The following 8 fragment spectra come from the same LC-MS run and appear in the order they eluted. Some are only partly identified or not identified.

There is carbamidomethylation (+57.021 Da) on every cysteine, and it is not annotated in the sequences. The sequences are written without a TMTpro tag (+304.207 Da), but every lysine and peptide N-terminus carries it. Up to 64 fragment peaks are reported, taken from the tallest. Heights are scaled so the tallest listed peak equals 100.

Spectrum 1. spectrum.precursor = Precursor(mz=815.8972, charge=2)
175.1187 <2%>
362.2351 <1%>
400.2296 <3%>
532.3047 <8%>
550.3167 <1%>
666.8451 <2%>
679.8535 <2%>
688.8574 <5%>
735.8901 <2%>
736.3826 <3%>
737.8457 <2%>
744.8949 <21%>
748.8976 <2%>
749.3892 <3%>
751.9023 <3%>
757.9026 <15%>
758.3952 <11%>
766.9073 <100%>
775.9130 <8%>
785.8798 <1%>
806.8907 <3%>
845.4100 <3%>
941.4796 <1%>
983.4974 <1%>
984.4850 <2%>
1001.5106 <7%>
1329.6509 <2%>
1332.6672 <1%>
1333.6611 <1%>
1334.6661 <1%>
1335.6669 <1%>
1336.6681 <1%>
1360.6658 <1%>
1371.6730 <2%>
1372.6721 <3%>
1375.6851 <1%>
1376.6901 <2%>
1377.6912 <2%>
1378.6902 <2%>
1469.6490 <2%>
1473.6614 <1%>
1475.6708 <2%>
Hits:
1) GTS(ph)PSSSSRPQR (likely)
Precursor neutral mass: 1629.780 Da
Explained peaks:
ion	m/z
y1	175.1187
b1	362.2351
y3	400.2296
b3-H3PO4	532.3047
b11-H3PO4^2	679.8535
p-H3PO4^2	766.9073
p-H2O^2	806.8907
y9-H2O	983.4974
y9-NH3	984.4850
y9	1001.5106

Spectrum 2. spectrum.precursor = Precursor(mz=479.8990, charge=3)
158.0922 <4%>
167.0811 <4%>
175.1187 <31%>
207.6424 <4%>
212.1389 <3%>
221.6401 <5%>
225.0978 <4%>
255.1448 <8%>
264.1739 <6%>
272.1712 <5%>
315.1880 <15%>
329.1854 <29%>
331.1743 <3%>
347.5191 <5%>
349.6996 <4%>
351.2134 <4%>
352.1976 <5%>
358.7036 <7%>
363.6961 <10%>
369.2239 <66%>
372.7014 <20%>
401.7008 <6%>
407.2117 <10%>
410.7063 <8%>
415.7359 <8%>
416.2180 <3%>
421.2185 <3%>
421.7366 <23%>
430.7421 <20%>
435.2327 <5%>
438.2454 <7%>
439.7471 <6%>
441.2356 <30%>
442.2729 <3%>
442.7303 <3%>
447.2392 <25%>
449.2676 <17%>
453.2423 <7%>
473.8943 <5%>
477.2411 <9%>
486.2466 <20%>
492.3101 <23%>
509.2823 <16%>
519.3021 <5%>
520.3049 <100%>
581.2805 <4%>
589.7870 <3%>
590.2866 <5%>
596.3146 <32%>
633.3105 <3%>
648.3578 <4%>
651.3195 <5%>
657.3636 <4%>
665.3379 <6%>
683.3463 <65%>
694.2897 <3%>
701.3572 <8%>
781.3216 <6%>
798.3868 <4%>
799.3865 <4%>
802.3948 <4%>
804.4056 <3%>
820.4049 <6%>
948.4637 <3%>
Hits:
1) SGAHSSAS(ph)PPR (likely)
2) SGAHSS(ph)ASPPR (long shot)
The fragments leave the site open.
Precursor neutral mass: 1436.675 Da
Explained peaks for the leading candidate:
ion	m/z
y1-NH3	158.0922
y1	175.1187
internal HS	225.0978
y2-NH3	255.1448
y2	272.1712
b4^2	329.1854
y3-H2O	351.2134
y3-NH3	352.1976
b5-H2O^2	363.6961
y3	369.2239
b5^2	372.7014
b6-H2O^2	407.2117
y8-H3PO4^2	410.7063
b6^2	416.2180
y4-H3PO4	438.2454
b7-H2O^2	442.7303
p-H3PO4^3	447.2392
b2	449.2676
p-H2O^3	473.8943
b8-H3PO4^2	486.2466
a3	492.3101
y5-H3PO4	509.2823
b3	520.3049
y6-H3PO4	596.3146
b4	657.3636
y7-H3PO4	683.3463
y6	694.2897
y7	781.3216
y8-H3PO4	820.4049
y10-H3PO4	948.4637

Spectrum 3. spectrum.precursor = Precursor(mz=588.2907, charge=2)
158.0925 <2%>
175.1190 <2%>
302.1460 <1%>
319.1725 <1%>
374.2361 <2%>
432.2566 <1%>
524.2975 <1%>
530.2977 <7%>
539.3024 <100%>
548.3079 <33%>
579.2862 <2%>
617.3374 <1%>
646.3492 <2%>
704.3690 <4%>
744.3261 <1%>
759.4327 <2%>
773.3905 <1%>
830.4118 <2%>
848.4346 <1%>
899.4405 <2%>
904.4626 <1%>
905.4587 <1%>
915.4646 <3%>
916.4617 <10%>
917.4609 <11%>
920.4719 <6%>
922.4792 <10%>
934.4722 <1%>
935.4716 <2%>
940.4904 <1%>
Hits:
1) S(ph)SGQLSGR (near certain)
Mods: phosphorylation on S1
Error: +0.0 ppm
Share of listed intensity explained: 56%
Precursor neutral mass: 1174.567 Da
Explained peaks:
ion	m/z
y1-NH3	158.0925
y1	175.1190
y3-NH3	302.1460
y3	319.1725
y4	432.2566
p-H3PO4^2	539.3024
p-H2O^2	579.2862
y6	617.3374
b4-H3PO4	646.3492
y7	704.3690
b4	744.3261
b5-H3PO4	759.4327

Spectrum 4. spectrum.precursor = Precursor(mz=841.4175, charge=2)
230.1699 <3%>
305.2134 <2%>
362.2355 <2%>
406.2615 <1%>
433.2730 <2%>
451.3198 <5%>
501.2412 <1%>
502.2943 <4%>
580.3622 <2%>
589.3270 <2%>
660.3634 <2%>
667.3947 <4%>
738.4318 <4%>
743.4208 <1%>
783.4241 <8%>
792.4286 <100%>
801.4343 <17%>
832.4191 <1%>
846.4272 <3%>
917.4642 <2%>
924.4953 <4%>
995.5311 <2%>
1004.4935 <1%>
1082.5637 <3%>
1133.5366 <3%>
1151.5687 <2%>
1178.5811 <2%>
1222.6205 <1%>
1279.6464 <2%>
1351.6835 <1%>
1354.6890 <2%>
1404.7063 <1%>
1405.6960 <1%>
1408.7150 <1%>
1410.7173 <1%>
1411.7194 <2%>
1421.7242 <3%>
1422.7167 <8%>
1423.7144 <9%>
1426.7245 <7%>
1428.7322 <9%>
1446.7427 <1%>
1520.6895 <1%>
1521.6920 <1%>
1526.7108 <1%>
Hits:
1) GAS(ph)SAGEASEK (very likely)
Mods: phosphorylation on S3
Error: -0.7 ppm
Share of listed intensity explained: 62%
Precursor neutral mass: 1680.820 Da
Explained peaks:
ion	m/z
intact tag	305.2134
b1	362.2355
b2	433.2730
y1	451.3198
b3-H3PO4	502.2943
y2	580.3622
b4-H3PO4	589.3270
b5-H3PO4	660.3634
y3	667.3947
y4	738.4318
p-H3PO4^2	792.4286
p-H2O^2	832.4191
b7-H3PO4	846.4272
b8-H3PO4	917.4642
y6	924.4953
y7	995.5311
b9-H3PO4	1004.4935
y8	1082.5637
b10-H3PO4	1133.5366
y10-H3PO4	1222.6205

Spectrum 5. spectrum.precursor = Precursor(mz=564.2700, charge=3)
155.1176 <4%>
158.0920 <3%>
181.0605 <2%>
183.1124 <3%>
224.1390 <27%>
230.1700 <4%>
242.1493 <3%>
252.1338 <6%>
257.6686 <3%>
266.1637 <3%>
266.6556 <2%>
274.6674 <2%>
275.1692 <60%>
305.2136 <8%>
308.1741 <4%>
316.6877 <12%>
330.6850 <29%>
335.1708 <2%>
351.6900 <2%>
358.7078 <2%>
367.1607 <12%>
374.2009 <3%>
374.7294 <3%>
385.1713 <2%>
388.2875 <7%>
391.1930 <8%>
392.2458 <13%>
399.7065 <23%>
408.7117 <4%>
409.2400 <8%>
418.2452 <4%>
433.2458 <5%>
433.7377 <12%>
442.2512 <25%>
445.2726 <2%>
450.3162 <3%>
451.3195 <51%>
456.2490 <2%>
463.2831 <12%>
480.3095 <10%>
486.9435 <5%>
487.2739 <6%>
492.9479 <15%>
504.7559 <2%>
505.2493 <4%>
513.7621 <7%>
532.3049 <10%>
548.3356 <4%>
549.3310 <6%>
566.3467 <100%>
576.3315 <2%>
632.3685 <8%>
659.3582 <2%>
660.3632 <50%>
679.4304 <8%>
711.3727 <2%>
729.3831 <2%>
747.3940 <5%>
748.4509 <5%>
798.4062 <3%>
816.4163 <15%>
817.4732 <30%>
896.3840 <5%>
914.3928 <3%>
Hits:
1) SAS(ph)QSS(ph)LDK (near certain)
Mods: phosphorylation on S3 and phosphorylation on S6
Error: +0.5 ppm
Share of listed intensity explained: 41%
Precursor neutral mass: 1689.788 Da
Explained peaks:
ion	m/z
intact tag	305.2136
y4-H3PO4^2	374.7294
b1	392.2458
y5-H3PO4^2	418.2452
b2-H2O	445.2726
y1	451.3195
b2	463.2831
b3-H3PO4	532.3049
y2-H2O	548.3356
y2	566.3467
b4-H3PO4	660.3632
y3	679.4304
b5-H3PO4	747.3940
y4-H3PO4	748.4509
b6-H3PO4	914.3928

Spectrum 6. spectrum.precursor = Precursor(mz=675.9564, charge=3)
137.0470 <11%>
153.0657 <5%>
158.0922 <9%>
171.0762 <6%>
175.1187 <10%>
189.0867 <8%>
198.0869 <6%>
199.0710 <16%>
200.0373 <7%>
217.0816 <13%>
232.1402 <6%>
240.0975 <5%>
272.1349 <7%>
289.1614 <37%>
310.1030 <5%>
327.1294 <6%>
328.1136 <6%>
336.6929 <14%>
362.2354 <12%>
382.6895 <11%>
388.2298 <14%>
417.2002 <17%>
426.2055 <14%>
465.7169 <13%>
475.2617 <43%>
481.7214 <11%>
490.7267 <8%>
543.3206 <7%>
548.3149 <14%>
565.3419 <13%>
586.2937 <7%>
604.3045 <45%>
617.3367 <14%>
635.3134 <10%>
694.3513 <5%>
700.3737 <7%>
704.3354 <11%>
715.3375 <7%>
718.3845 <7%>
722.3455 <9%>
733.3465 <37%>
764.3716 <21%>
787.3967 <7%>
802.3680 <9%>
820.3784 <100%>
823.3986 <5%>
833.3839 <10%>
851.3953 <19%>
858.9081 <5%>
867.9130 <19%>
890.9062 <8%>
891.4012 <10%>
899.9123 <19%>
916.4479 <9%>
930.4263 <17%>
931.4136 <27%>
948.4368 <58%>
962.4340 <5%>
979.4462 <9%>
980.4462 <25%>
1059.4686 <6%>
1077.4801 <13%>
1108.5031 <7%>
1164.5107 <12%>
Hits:
1) GWS(ph)M(ox)SEQSEESVGGR (near certain)
Mods: phosphorylation on S3 and oxidation on M4
Error: +0.1 ppm
Share of listed intensity explained: 67%
Precursor neutral mass: 2024.847 Da
Explained peaks:
ion	m/z
y1-NH3	158.0922
y1	175.1187
internal SE-CO	189.0867
internal SE-H2O	199.0710
internal SE	217.0816
y2	232.1402
y3-NH3	272.1349
y3	289.1614
b1	362.2354
y4	388.2298
y9-H2O^2	465.7169
y5	475.2617
b2	548.3149
y6-H2O	586.2937
y6	604.3045
b3-H3PO4	617.3367
y7-H2O	715.3375
y7	733.3465
b4-H3PO4	764.3716
y8-H2O	802.3680
y8	820.3784
b5-H3PO4	851.3953
y9-H2O	930.4263
y9-NH3	931.4136
y9	948.4368
b6-H3PO4	980.4462
y10-H2O	1059.4686
y10	1077.4801
b7-H3PO4	1108.5031
y11	1164.5107

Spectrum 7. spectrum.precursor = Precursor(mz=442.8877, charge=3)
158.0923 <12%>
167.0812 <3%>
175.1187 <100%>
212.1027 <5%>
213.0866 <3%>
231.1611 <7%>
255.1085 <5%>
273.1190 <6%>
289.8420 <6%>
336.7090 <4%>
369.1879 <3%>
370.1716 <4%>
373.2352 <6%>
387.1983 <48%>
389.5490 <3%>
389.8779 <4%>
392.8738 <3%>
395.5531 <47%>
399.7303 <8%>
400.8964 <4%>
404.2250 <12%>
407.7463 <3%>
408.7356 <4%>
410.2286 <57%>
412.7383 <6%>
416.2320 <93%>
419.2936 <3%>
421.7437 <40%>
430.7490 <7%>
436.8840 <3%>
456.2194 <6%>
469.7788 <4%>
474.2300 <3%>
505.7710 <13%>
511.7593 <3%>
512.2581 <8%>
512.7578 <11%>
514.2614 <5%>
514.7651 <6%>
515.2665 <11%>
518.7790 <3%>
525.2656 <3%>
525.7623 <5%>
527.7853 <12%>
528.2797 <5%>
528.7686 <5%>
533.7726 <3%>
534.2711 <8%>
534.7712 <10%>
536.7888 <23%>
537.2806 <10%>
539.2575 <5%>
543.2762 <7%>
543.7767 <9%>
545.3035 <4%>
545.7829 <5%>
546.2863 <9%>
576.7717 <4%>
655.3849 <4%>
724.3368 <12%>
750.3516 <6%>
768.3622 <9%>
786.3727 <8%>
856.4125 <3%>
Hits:
1) RPNTS(ph)PDR (very likely)
2) RPNT(ph)SPDR (long shot)
The fragments leave the site open.
Mods: phosphorylation on S5
Error: -0.1 ppm
Share of listed intensity explained: 43%
Precursor neutral mass: 1325.641 Da
Explained peaks for the leading candidate:
ion	m/z
y1-NH3	158.0923
y1	175.1187
internal PN	212.1027
internal PD	213.0866
b1^2	231.1611
y2-NH3	273.1190
b3^2	336.7090
y3-H2O	369.1879
y3-NH3	370.1716
y3	387.1983
p-H3PO4^3	410.2286
b5-H3PO4^2	421.7437
p-H2O^3	436.8840
y4-H3PO4	456.2194
b7-H3PO4^2	527.7853
b7^2	576.7717
b3-NH3	655.3849
y7-H3PO4	768.3622

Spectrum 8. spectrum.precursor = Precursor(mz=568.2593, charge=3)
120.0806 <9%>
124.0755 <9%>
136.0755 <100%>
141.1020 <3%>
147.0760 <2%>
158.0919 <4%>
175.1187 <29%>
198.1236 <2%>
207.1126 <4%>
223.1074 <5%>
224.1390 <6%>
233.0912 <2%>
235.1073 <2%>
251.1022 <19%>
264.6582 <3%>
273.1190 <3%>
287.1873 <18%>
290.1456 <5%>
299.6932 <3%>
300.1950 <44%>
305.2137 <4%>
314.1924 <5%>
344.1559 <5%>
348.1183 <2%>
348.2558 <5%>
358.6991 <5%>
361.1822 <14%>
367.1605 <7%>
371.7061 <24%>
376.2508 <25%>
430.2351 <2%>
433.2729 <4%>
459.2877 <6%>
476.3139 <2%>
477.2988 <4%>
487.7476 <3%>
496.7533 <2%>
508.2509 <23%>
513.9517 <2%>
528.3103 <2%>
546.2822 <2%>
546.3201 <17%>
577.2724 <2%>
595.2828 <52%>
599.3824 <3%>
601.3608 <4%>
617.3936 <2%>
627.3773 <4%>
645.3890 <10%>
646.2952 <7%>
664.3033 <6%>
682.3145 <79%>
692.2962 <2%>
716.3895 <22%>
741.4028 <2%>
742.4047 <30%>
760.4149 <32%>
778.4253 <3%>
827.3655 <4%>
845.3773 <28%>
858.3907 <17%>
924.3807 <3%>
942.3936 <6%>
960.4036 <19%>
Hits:
1) ATS(ph)VDYSSFADR (very likely)
Mods: phosphorylation on S3
Error: -0.7 ppm
Share of listed intensity explained: 70%
Precursor neutral mass: 1701.756 Da
Explained peaks:
ion	m/z
imm F	120.0806
imm Y	136.0755
y1-NH3	158.0919
y1	175.1187
internal SF-CO	207.1126
internal YS-CO	223.1074
internal YS-H2O	233.0912
internal SF	235.1073
internal YS	251.1022
y2-NH3	273.1190
y2	290.1456
intact tag	305.2137
y3-NH3	344.1559
a1	348.2558
y3	361.1822
b1	376.2508
b2-H2O	459.2877
b2	477.2988
y4	508.2509
b3-H3PO4	546.3201
y5-H2O	577.2724
y5	595.2828
b4-H3PO4	645.3890
y6-H2O	664.3033
y6	682.3145
b5-H3PO4	760.4149
y7-H2O	827.3655
y7	845.3773
b5	858.3907
y8-H2O	942.3936
y8	960.4036

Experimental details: Derived from Homo sapiens. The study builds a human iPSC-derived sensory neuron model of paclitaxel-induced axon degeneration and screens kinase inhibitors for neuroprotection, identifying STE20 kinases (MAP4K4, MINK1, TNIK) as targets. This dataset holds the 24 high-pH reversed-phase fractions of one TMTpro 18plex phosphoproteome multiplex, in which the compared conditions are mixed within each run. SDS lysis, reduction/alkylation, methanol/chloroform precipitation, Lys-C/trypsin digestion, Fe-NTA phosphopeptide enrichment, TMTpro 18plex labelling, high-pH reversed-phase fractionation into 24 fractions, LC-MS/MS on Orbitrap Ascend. Protein digestion was performed with trypsin. Fragmentation was carried out by HCD, with Orbitrap Ascend as the instrument.